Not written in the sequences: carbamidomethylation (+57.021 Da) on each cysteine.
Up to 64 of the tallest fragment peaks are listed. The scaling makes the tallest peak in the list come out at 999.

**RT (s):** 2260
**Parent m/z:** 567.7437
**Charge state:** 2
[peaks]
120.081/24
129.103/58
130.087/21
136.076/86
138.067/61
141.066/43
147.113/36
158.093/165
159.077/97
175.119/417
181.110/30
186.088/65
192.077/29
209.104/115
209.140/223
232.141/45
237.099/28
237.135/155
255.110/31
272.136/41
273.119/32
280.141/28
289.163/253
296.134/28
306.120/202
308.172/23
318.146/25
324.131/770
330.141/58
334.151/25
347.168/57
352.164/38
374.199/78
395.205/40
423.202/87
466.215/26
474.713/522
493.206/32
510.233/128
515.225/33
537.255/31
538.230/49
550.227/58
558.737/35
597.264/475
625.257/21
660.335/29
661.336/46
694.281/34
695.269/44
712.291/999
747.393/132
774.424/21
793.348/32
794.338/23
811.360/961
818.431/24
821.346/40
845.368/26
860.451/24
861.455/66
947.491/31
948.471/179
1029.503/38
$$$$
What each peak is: 136.076 Y immonium, 158.093 y1-NH3, 159.077 a2, 175.119 y1, 181.110 internal AH-CO, 209.104 internal AH, 209.140 internal HV-CO, 237.135 internal HV, 272.136 y2-H2O, 273.119 y2-NH3, 296.134 a3, 306.120 b3-H2O, 308.172 internal AHV, 324.131 b3, 330.141 y3-NH3, 347.168 y3, 352.164 internal HVD, 395.205 a4, 423.202 b4, 474.713 y8++, 493.206 y4-NH3, 510.233 y4, 538.230 b5, 558.737 parent-H2O++, 597.264 y5, 625.257 b6, 694.281 y6-H2O, 695.269 y6-NH3, 712.291 y6, 793.348 y7-H2O, 794.338 y7-NH3, 811.360 y7
Hits:
* DAHVDSYGDR, 0.99
Modifications: none
Chemical formula: C46H67N15O19
Calculated mass: 1133.4738 Da
Intensity explained: 78%
Bonds covered: 7 of 9
Specificity: one end was not made by the enzyme
Stretches of unproven order: D1-A2, G8-D9

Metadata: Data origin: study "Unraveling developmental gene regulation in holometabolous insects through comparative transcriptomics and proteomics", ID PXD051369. Sample: Bombyx mori. Digestion: trypsin. Spectra from Orbitrap Exploris 480, fragmentation method HCD.